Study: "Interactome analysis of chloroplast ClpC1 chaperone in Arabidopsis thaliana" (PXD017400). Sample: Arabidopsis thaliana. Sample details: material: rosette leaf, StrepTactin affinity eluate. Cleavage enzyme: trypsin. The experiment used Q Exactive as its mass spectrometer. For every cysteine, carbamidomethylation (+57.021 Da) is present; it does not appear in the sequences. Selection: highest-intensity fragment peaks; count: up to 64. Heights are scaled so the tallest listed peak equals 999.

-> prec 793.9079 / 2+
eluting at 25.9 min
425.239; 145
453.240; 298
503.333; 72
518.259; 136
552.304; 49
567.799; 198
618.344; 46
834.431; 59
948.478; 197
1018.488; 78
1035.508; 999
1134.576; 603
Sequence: (-17.03)-QDIIVSNSEDKSIR - 90%
Calculated monoisotopic mass: 1585.7948 Da; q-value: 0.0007; Order not shown by the fragments: Q1-I4, S8-D10, K11-R14
Matched peaks: [(425.239, "a4"), (453.240, "b4"), (503.333, "y4"), (518.259, "y9++"), (552.304, "b5"), (567.799, "y10++"), (834.431, "y7"), (948.478, "y8"), (1018.488, "y9-NH3"), (1035.508, "y9"), (1134.576, "y10")]